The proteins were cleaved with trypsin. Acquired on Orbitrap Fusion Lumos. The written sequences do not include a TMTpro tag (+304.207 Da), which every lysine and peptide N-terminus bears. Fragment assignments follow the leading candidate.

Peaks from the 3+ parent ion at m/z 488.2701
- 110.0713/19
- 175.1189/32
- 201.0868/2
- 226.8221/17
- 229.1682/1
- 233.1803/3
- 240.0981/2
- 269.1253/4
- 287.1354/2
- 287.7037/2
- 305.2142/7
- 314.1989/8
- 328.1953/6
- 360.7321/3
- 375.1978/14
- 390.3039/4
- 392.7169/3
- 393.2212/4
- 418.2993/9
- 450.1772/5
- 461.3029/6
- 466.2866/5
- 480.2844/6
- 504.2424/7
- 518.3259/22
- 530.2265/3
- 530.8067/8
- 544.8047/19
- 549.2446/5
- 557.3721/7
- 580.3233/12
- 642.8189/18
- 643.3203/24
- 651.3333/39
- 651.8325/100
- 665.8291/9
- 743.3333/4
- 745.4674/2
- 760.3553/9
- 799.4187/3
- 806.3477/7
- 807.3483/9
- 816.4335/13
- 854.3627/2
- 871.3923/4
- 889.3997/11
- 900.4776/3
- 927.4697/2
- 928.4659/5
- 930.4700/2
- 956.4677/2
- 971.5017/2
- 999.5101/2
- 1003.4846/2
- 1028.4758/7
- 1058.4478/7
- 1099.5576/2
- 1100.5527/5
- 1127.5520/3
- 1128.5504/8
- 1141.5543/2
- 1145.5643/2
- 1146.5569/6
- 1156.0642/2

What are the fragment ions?
- 175.1189: y1 +R
- 375.1978: y3 +AE
- 504.2424: y4 +E
- 760.3553: y6 +QQ
- 889.3997: y7 +E
- 418.2993: b1 +L
- 287.7037: b2^2 +R
- 480.2844: b5^2 +EQQ
- 544.8047: b6^2 +E
- 580.3233: b7^2 +A
- 287.1354: y2-NH3
- 743.3333: y6-NH3
- 871.3923: y7-H2O
- 1028.4758: y8-NH3
- 557.3721: b2-NH3
- 390.3039: a1
- 305.2142: tag ion

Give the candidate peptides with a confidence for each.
{"LREQQEAER": "almost certain, 99%"}

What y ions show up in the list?
y1, y3, y4, y6 and y7.